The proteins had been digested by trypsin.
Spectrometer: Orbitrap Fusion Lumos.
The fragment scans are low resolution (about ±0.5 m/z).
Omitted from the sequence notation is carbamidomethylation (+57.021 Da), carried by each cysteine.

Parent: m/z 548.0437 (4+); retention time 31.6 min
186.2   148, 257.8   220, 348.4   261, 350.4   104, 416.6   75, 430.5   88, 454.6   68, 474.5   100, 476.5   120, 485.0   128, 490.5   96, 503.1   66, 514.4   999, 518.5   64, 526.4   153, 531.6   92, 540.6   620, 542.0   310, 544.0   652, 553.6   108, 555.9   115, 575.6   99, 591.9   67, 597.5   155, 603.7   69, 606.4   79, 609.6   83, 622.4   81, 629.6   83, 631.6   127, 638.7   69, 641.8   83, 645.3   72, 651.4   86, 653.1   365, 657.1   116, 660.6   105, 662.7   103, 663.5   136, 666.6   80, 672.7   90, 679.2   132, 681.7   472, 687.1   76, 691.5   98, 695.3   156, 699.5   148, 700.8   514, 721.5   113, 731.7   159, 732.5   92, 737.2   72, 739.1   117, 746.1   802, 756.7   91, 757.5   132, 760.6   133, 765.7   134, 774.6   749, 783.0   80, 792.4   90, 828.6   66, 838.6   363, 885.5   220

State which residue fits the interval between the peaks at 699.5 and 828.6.
A difference of 129.1 is observed; it matches glutamate (E), residue mass 129.0.

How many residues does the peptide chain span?
The peptide is 19 residues long.

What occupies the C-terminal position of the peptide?
R = arginine.

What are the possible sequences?
IGRRPDQQQPQGEGKPIER
Conf.: high, 99%

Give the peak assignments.
y4 at 514.4, b13^2+ at 746.1, b14^2+ at 774.6, b9^2+ at 540.6, b12^2+ at 681.7, b11^2+ at 653.1, b15^2+ at 838.6, b6^2+ at 348.4, y4^2+ at 257.8, y8 at 885.5, b6 at 695.3, y6 at 699.5, b8^2+ at 476.5, y10^2+ at 555.9, y6^2+ at 350.4, b16^3+ at 591.9, y7 at 828.6

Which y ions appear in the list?
y4, y6, y7, y8 and y10.

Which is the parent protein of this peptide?
SERPINE1 mRNA-binding protein 1 isoform X1 (SERBP1, A0A6J0TVA7), residues 143 to 161.

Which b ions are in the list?
b6, b8, b9, b11, b12, b13, b14, b15 and b16.

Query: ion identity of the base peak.
You are looking at y4 at m/z 514.4, which corresponds to the last 4 residues (PIER), charge 1+.